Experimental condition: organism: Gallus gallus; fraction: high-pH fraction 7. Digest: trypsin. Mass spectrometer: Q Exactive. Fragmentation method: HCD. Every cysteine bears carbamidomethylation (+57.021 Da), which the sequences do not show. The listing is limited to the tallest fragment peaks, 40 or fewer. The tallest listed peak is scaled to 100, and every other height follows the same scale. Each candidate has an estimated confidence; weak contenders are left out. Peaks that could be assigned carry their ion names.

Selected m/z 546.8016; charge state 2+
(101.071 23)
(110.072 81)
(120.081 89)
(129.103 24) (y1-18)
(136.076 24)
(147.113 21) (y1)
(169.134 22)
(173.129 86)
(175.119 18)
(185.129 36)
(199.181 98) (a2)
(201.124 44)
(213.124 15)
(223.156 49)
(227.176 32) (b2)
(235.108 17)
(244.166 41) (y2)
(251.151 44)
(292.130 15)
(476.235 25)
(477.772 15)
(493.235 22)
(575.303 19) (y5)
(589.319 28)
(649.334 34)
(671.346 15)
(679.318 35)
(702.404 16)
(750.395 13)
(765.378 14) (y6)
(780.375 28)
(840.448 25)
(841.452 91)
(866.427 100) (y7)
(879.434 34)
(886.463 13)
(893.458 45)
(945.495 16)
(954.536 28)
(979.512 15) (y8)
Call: IITW[+3.9949]TTEPK [high, 90%]
Calculated monoisotopic mass: 1091.5863 Da; Precursor mass error: +2.2 ppm; Matched intensity: 26%; Backbone bonds with an ion: 6 of 8; Measured neutral mass: 1091.589 Da